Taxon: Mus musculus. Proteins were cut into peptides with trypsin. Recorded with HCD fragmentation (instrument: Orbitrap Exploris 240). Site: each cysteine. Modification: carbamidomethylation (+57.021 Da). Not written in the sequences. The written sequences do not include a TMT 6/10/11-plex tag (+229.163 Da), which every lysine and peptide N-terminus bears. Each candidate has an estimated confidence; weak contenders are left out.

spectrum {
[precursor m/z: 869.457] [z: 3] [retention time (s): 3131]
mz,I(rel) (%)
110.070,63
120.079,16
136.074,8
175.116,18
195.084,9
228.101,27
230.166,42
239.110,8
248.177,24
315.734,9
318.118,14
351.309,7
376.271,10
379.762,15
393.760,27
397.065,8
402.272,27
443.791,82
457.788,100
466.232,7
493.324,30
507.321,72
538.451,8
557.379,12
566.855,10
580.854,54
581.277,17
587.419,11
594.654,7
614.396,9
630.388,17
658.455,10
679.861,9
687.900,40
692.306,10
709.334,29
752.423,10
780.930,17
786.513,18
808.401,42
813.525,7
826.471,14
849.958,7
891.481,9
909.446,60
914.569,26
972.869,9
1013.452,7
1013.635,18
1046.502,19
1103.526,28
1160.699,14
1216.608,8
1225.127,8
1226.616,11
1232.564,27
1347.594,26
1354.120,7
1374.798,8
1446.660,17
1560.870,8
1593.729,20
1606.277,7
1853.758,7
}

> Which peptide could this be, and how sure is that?
KAQQVFVDEGHTVQFVCR, 99%

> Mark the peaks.
y1 175.12; y4 581.28; y5 709.33; y6 808.40; y7 909.45; y8 1046.50; y9 1103.53; y10 1232.56; y11 1347.59; y12 1446.66; y13 1593.73; b1 587.42; b2 658.46; b3 786.51; b3(2+) 393.76; b4 914.57; b4(2+) 457.79; b5 1013.64; b5(2+) 507.32; b6 1160.70; b6(2+) 580.85; b7(2+) 630.39; b8 1374.80; b8(2+) 687.90; b9(2+) 752.42; b10(2+) 780.93; y2-NH3 318.12; y5-NH3 692.31; GH internal 195.08; HT internal 239.11; HTVQ internal 466.23; imm H 110.07; imm F 120.08; whole tag 230.17

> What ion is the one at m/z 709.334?
The m/z 709.334 peak is y5, meaning the last 5 residues (QFVCR), charge 1+.